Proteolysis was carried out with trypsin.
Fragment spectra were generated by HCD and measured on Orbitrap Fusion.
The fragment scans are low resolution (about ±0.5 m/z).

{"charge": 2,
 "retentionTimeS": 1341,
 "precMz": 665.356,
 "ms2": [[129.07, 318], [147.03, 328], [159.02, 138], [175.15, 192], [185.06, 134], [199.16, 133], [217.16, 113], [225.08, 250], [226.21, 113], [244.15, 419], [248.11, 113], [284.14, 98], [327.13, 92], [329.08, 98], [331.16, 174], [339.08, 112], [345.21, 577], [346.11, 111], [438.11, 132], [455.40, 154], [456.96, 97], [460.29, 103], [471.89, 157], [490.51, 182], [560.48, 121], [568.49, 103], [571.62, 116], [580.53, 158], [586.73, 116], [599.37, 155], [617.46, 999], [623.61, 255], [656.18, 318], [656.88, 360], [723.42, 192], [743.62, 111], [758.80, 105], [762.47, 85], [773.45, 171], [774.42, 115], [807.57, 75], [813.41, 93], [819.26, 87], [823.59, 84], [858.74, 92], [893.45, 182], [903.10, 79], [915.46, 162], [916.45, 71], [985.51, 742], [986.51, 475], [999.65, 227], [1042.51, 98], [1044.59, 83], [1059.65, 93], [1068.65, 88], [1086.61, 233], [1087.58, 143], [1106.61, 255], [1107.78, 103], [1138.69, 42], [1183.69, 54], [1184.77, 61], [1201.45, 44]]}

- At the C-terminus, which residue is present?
  Lysine, written K.

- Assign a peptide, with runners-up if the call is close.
  SRLDVTTPESPK, very strong

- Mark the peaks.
  129.07,y1-H2O
147.03,y1
244.15,y2 or b2
331.16,y3
455.40,b4-NH3
460.29,y4
656.18,parent-H2O++
773.45,b7
999.65,b9
1068.65,b10-H2O or y10-H2O
1086.61,y10 or b10
1183.69,b11

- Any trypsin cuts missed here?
  Cleavage did not occur after R2; the total is 1.